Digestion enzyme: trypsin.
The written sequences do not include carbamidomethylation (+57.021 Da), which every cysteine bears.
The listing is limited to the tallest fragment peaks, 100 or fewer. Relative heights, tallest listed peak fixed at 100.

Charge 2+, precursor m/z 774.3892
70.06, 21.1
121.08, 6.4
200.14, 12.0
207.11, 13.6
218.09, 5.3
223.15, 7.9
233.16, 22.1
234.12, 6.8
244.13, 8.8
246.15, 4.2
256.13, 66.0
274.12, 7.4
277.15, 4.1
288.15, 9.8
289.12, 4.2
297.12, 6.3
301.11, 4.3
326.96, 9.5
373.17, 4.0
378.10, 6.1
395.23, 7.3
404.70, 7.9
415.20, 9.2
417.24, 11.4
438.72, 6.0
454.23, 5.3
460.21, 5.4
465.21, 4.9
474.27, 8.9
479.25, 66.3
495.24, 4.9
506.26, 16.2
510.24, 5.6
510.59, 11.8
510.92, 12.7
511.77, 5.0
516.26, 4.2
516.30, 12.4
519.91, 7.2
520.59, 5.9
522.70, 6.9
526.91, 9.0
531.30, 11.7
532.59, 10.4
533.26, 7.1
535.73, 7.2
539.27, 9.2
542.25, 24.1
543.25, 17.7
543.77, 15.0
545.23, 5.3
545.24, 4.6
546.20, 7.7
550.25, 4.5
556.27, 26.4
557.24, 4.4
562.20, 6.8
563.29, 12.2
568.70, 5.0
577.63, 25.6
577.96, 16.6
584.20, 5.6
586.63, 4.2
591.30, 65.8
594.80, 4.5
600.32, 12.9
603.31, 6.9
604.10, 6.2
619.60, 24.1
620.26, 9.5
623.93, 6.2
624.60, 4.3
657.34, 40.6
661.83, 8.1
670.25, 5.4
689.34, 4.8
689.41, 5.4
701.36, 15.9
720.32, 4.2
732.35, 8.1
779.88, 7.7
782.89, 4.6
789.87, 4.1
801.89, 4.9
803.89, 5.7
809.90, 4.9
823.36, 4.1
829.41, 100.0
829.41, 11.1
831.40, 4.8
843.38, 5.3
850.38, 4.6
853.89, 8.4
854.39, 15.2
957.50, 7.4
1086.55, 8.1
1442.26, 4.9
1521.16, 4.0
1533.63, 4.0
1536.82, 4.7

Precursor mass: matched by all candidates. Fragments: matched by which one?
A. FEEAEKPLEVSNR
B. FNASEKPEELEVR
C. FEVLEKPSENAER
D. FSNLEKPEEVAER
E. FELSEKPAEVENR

Answer: D
b and y ions with a match: 1 for A, 1 for B, 0 for C, 11 for D and 1 for E.

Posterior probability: 99%
Annotation: 474.27 y4; 603.31 y5; 732.35 y6; 829.41 y7; 415.20 y7 2+; 957.50 y8; 479.25 y8 2+; 1086.55 y9; 543.77 y9 2+; 600.32 y10 2+; 657.34 y11 2+; 701.36 b6-H2O